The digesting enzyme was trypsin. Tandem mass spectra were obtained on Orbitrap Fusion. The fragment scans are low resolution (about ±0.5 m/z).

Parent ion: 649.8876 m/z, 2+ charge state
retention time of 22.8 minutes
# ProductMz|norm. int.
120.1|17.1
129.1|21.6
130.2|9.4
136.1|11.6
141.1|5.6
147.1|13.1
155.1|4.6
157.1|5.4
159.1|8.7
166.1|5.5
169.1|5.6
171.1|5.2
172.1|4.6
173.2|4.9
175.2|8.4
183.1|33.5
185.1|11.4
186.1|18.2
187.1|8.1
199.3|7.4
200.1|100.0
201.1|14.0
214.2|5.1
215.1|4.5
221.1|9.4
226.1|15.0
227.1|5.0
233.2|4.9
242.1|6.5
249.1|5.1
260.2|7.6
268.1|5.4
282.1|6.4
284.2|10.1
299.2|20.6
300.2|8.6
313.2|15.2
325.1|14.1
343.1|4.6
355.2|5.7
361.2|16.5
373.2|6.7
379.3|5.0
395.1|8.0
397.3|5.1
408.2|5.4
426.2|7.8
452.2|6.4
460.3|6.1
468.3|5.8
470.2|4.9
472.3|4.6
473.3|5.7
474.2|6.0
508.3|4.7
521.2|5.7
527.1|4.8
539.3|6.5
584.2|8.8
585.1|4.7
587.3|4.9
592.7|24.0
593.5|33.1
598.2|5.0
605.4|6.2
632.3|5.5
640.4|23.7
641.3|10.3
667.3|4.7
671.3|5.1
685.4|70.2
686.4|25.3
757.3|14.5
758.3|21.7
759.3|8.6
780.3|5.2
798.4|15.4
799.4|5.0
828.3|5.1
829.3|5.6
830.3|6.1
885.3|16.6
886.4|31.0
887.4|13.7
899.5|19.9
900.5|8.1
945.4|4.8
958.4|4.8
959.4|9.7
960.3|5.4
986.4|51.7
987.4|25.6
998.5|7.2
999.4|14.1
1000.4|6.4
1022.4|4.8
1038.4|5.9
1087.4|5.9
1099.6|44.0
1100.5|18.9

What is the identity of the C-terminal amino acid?
Lysine (K)

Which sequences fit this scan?
AQISTLPQVTLK
Reliability: near certain, 99%

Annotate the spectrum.
ion	m/z
y1	147.1
b2-17	183.1
b2	200.1
y2-18	242.1
y2	260.2
b3	313.2
y3	361.2
y4	460.3
a5	473.3
y6-18	667.3
y6	685.4
y6 iso1	686.4
y7-18	780.3
y7	798.4
y7 iso1	799.4
y8	899.5
y8 iso1	900.5
y9	986.4
y9 iso1	987.4
b10-17	1022.4
y10	1099.6
y10 iso1	1100.5